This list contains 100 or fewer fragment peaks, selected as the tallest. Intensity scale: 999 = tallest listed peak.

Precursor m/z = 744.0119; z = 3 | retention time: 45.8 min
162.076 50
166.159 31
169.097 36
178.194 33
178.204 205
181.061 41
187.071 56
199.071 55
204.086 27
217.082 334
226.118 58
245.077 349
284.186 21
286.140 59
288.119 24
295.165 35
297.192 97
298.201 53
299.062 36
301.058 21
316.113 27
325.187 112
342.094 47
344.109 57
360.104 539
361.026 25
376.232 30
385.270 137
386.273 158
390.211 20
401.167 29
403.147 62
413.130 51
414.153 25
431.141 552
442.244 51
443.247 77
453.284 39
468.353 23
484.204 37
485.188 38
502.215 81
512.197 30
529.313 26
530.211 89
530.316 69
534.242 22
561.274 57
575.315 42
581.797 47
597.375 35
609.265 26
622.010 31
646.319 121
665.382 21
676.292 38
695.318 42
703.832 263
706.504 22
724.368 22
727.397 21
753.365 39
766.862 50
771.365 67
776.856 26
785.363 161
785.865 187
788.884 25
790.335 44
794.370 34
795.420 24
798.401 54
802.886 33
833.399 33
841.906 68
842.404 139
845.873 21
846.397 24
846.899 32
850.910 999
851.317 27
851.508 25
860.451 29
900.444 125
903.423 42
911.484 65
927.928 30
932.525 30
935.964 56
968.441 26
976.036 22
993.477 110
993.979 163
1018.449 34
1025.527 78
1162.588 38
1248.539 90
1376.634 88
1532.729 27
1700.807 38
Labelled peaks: 295.165 [y2], 676.292 [y5], 790.335 [y6], 903.423 [y7], 1018.449 [y8], 1248.539 [y10], 1376.634 [y11], 1532.729 [y13], 766.862 [y13^2+], 1700.807 [y15], 850.910 [y15^2+], 900.444 [y16^2+], 935.964 [y17^2+], 993.477 [y18^2+], 245.077 [b2], 360.104 [b3], 431.141 [b4], 530.211 [b5], 846.397 [b16^2+], 968.441 [b18^2+], 841.906 [y15-18^2+], 842.404 [y15-17^2+], 342.094 [b3-18], 413.130 [b4-18], 512.197 [b5-18], 217.082 [a2], 403.147 [a4], 502.215 [a5], 169.097 [PA internal], 187.071 [DA internal], 226.118 [PAG internal], 286.140 [DAV internal], 316.113 [EDA internal], 325.187 [VPAG internal], 453.284 [PAGVK internal], 846.899 [b16^2+ isotope], 993.979 [y18^2+ isotope]
Sequence: DEDAVPAGVKTEDINHEDYL
Conf.: 99%
Molecular formula: C95H144N24O38
Calculated monoisotopic mass: 2229.0073 Da
Backbone bonds with an ion: 13 of 19
Source protein: Plastocyanin, chloroplastic (PETE, Q9SXW9)
Species: Physcomitrium patens
Neutral mass: 2229.014 Da
Order not fixed by the main ion series: D1-E2, P6-A7, G8-V9, T11-E12, E17-D18, Y19-L20

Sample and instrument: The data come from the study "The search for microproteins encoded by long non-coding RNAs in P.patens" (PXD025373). The specimen is from Physcomitrium patens. Sample details: material: gametophore; extract: endogenous peptides. No digest: the peptides were measured without adding a protease. Instrument = Q Exactive HF; fragmentation = HCD.